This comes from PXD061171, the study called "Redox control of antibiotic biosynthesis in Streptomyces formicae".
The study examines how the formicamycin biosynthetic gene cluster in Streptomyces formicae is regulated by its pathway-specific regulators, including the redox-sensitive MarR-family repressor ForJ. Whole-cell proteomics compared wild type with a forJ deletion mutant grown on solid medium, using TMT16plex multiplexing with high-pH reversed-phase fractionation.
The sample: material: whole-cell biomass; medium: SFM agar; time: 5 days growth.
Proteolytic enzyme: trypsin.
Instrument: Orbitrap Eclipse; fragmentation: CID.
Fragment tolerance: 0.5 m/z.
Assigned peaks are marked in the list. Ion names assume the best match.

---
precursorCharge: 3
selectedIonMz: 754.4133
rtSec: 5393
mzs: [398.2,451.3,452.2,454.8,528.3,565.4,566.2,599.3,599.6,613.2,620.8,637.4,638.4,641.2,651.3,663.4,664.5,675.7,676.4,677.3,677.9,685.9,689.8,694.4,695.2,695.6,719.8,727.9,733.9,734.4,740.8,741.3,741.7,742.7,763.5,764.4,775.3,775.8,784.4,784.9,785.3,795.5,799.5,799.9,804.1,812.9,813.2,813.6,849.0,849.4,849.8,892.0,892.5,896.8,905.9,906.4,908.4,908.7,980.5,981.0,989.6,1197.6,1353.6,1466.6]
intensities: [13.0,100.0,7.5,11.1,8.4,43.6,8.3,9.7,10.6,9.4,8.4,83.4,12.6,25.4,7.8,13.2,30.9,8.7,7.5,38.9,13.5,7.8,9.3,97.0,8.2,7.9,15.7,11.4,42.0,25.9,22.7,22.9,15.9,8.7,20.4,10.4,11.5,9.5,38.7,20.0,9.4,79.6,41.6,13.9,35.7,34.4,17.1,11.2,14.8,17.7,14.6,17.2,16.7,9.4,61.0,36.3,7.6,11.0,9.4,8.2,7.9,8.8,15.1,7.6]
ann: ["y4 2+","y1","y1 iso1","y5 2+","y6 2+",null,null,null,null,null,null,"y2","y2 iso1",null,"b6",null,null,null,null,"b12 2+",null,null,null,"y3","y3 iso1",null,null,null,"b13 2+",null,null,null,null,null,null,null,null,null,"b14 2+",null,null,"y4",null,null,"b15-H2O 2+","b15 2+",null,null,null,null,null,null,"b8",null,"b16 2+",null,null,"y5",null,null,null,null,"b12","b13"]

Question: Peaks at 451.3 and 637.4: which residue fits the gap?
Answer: That is a gap of 186.1, so it matches tryptophan (W) (residue mass 186.1).

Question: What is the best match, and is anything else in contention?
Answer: SHIAEILQQEGFITGWK[TMTpro]
Confidence in the match: 99%

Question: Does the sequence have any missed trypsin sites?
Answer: The peptide contains none.

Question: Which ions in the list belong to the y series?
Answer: y1, y2, y3, y4, y5 and y6.

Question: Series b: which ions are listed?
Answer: b6, b8, b12, b13, b14, b15 and b16.

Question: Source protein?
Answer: Small ribosomal subunit protein uS8 (rpsH, A0ABY3WJI4), residues 34 to 50.